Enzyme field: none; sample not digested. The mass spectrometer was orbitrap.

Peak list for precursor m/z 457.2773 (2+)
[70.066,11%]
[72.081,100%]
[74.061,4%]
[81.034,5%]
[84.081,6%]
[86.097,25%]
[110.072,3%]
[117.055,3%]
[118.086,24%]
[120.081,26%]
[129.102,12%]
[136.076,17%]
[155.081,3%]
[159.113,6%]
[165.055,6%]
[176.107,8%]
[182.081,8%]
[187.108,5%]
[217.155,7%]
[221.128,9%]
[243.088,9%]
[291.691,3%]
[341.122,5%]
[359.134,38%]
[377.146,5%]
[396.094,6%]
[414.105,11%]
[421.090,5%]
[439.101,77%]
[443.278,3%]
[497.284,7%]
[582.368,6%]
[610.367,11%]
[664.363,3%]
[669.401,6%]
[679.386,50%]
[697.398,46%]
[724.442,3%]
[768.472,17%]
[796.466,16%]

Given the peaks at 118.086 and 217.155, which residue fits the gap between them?
They sit 99.069 apart, and that matches valine (V) (residue mass 99.068).

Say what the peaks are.
y1 = 118.086 | y2 = 217.155 | b5 = 497.284 | b6 = 610.367 | b7 = 697.398 | b8 = 796.466 | b7-H2O = 679.386 | a1 = 74.061 | a6 = 582.368 | a7 = 669.401 | a8 = 768.472 | internal SV-CO = 159.113 | internal SV = 187.108 | imm. P = 70.066 | imm. V = 72.081 | imm. L/I = 86.097

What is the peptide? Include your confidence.
TPRAAISVV, 99%

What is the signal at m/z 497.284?
The identity of the m/z 497.284 peak is b5: the first 5 residues (TPRAA), charge 1+.

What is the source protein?
Tyrosine-protein kinase Mer (MERTK, Q12866), residues 907 to 915.

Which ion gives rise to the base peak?
The ion at m/z 72.081 is imm. V, corresponding to the immonium ion of valine.

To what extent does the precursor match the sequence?
Error +0.9 ppm vs. calculated m/z 457.2769.